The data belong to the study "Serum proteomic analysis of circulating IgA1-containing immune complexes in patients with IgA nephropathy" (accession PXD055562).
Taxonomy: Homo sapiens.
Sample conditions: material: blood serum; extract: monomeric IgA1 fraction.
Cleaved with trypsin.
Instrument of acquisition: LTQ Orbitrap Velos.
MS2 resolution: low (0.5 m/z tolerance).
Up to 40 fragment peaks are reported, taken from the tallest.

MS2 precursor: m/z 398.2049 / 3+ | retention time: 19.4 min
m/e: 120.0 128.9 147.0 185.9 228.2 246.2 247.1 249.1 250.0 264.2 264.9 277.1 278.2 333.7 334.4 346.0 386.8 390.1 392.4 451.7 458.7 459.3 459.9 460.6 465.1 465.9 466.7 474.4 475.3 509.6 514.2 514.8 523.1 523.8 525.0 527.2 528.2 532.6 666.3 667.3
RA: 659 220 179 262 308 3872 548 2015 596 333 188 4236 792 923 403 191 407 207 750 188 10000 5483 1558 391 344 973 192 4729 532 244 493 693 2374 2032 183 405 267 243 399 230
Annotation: 147.0 = y1; 228.2 = y2-H2O; 246.2 = y2; 249.1 = a2; 264.2 = b4²⁺; 277.1 = b2; 333.7 = y5²⁺; 390.1 = b3; 458.7 = y7²⁺; 474.4 = b7²⁺; 523.1 = y8²⁺; 527.2 = b4; 666.3 = y5; 667.3 = y5 iso1
Assignment: FELHYQEVK, probability 99%
Modified residues: none | Elemental formula: C56H81N13O16 | Calculated monoisotopic mass: 1191.5924 Da | Explained intensity: 62% | Bond coverage: 6 of 8 | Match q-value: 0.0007 | From protein: Inter-alpha-trypsin inhibitor heavy chain H2 (ITIH2, P19823)